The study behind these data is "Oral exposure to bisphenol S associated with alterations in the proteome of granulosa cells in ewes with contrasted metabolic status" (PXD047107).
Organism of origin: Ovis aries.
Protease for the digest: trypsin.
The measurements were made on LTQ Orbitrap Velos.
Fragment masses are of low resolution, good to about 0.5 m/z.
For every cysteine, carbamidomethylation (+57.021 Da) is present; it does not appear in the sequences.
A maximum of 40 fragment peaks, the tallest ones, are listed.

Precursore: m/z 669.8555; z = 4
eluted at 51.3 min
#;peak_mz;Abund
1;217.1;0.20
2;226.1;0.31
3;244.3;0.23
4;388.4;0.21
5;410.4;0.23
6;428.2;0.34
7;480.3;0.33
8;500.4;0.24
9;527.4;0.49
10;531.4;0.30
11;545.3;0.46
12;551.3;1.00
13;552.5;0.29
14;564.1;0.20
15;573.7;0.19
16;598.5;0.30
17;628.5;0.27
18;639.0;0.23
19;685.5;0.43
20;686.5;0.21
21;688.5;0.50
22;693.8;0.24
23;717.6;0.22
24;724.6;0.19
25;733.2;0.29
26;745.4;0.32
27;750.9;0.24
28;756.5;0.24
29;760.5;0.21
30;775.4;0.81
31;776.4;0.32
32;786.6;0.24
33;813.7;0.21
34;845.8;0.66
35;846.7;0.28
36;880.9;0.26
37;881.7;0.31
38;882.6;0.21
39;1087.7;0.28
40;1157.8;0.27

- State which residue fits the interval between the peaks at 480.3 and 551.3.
  The match is alanine (A): gap 71.0, residue mass 71.0.

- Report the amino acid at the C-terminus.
  Arginine, R.

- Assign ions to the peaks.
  {"b4-18": 410.4, "b4": 428.2, "y4": 480.3, "b5": 527.4, "b15(3+)": 545.3, "y5": 551.3, "y5 13C": 552.5, "y15(3+)": 564.1, "b6": 598.5, "y6": 688.5, "y18(3+)": 693.8, "y19(3+) or a7": 717.6, "y13(2+) or b20(3+)": 733.2, "b7": 745.4, "b14(2+)": 760.5, "y15(2+)": 845.8, "b16(2+)": 881.7, "y10": 1157.8}

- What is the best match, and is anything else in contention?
  IDKAVAFQNPQAHVIENLHAAAYR, probability 99%